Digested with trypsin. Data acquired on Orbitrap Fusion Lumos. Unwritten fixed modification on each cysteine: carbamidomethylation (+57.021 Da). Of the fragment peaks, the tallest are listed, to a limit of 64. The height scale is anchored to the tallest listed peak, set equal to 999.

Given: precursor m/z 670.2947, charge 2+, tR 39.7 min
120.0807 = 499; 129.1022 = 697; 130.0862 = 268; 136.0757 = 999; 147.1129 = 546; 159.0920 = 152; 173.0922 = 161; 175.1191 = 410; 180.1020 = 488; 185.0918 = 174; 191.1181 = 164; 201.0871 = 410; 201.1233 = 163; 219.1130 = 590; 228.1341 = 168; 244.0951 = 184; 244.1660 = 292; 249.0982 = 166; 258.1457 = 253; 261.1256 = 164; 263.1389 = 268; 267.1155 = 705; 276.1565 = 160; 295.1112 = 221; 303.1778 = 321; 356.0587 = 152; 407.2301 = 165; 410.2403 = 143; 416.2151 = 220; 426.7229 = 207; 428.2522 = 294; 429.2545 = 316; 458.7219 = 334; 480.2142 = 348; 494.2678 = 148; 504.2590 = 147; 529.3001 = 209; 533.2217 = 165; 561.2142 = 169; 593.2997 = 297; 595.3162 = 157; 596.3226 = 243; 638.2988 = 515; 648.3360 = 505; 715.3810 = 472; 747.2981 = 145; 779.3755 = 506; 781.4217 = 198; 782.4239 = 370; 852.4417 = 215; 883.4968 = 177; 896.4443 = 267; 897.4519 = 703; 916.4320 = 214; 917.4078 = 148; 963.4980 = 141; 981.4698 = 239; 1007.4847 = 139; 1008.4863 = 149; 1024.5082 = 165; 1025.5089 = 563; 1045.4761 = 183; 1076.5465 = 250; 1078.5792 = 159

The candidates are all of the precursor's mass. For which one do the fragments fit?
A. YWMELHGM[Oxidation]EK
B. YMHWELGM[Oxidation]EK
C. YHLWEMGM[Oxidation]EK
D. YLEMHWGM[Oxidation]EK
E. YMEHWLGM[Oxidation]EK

E fits best. b and y ions with a match: 4 for A, 8 for B, 4 for C, 4 for D and 12 for E.

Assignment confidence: very high
Marked peaks:
ion	m/z
y1+	147.1129
y2+	276.1565
y4+	480.2142
y5+	593.2997
y6+	779.3755
y7+	916.4320
y7++	458.7219
y8+	1045.4761
b2+	295.1112
b4+	561.2142
b5+	747.2981
b7+	917.4078
y1-H2O+	129.1022
y1-NH3+	130.0862
y2-H2O+	258.1457
y4-CH4SO+	416.2151
y5-CH4SO+	529.3001
y6-CH4SO+	715.3810
y7-CH4SO+	852.4417
y7-CH4SO++	426.7229
a2+	267.1155
a4+	533.2217
precursor-CH4SO++	638.2988
imm. Y	136.0757
imm. W	159.0920